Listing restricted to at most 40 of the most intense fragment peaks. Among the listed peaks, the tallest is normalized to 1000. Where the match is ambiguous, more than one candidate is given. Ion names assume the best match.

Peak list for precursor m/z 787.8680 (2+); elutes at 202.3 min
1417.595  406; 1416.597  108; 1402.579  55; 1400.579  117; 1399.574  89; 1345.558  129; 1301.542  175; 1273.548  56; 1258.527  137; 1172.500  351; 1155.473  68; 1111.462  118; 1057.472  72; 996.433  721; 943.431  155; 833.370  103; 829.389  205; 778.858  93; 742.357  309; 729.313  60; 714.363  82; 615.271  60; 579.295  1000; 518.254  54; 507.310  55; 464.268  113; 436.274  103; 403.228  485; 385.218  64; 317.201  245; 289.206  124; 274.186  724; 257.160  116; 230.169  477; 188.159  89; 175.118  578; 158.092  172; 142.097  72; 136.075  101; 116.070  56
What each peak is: [(136.075, "immonium Y"), (158.092, "y1-NH3"), (175.118, "y1"), (230.169, "intact tag"), (257.160, "y2-NH3"), (274.186, "y2"), (289.206, "a1"), (317.201, "b1"), (385.218, "y3-H2O"), (403.228, "y3"), (436.274, "a2"), (464.268, "b2"), (518.254, "y4"), (579.295, "b3"), (615.271, "y5-NH3"), (714.363, "a4"), (729.313, "y6-NH3"), (742.357, "b4"), (778.858, "parent-H2O^2+"), (829.389, "b5"), (833.370, "y7"), (943.431, "b6"), (996.433, "y8"), (1057.472, "b7"), (1111.462, "y9"), (1155.473, "b8-NH3"), (1172.500, "b8"), (1258.527, "y10"), (1273.548, "a9"), (1301.542, "b9")]
Proposed sequence: (tmt)-SFDYSNNDEVR (0.99)
Modifications: a TMT 6/10/11-plex tag on the N-terminus; Chemical formula: C64[13C]4H100N17[15N]O25; Theoretical neutral mass: 1573.7212 Da; Matched intensity: 86%; From protein: Intraflagellar transport protein 172 (IFT172, Q5DM57); Protein positions: 236-246; Precursor neutral mass: 1573.721 Da

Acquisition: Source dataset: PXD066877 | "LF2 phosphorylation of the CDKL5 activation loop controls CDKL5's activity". Species of origin: Chlamydomonas reinhardtii. Experimental condition: method: TMT 6-plex, Q Exactive Plus. Cleavage enzyme: trypsin. Fragmentation was done with HCD.